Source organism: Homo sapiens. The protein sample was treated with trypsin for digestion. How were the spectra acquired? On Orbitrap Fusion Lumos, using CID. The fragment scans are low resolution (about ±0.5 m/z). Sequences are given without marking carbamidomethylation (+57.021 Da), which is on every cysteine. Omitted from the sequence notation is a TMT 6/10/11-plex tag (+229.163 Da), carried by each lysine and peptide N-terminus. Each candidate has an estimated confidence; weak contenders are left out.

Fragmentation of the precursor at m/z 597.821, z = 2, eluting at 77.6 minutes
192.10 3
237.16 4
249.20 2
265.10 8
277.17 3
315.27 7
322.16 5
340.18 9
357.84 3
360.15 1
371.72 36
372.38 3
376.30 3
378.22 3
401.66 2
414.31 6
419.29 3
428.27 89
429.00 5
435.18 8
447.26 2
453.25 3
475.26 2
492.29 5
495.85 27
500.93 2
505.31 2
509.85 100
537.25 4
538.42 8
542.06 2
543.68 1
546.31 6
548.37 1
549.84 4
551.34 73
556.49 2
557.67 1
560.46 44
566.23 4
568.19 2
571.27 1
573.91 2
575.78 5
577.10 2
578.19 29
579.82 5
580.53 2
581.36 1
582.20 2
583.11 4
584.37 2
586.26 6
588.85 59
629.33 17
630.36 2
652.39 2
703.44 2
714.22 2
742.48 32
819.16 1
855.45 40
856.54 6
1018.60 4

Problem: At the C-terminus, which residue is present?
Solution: Residue: glycine (G).

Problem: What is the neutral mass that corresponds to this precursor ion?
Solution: The calculation (m/z − 1.00728) × 2 returns 1193.627 Da.

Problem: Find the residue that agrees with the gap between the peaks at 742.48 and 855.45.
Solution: With a residue mass of 113.08, leucine or isoleucine (L/I) matches the gap of 112.97.

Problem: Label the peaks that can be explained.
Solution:
mz,ion
340.18,y3
453.25,y4
492.29,b2
629.33,b3
742.48,b4
371.72,b4^2
855.45,b5
428.27,b5^2
1018.60,b6
509.85,b6^2
560.46,b7^2
322.16,y3-H2O
435.18,y4-H2O
588.85,precursor-H2O^2
630.36,b3+i
856.54,b5+i

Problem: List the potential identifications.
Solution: FDHILYTG (confidence 0.99)